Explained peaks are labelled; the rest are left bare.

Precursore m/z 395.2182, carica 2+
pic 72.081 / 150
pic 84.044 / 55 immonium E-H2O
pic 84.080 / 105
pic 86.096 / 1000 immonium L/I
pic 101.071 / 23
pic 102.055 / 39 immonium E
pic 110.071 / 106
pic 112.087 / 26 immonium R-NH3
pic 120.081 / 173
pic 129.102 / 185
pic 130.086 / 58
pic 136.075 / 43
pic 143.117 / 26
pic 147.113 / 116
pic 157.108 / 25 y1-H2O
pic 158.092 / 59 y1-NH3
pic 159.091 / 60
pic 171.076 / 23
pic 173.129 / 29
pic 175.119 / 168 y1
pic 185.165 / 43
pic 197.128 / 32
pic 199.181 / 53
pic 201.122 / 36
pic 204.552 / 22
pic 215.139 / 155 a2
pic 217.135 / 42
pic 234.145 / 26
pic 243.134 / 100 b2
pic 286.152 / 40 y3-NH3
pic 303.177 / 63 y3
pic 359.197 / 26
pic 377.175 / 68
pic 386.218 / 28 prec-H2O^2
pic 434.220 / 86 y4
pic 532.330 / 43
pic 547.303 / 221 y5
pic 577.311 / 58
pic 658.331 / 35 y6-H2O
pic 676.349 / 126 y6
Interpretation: LELMGAR
Assignment confidence: high, 99%
PTMs: none; Formula: C33H60N10O10S; Matched intensity: 59%; Bond coverage: 5 of 6; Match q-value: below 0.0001; Protein match: Chorein N-terminal domain-containing protein (TGME49_291180, S8F0C5); Protein positions: 4921-4927; Observed mass: 788.422 Da; Stretches of unproven order: G5-A6

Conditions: The sample originates from Toxoplasma gondii ME49. Peptides were generated by digestion with trypsin. Instrument | Orbitrap Eclipse.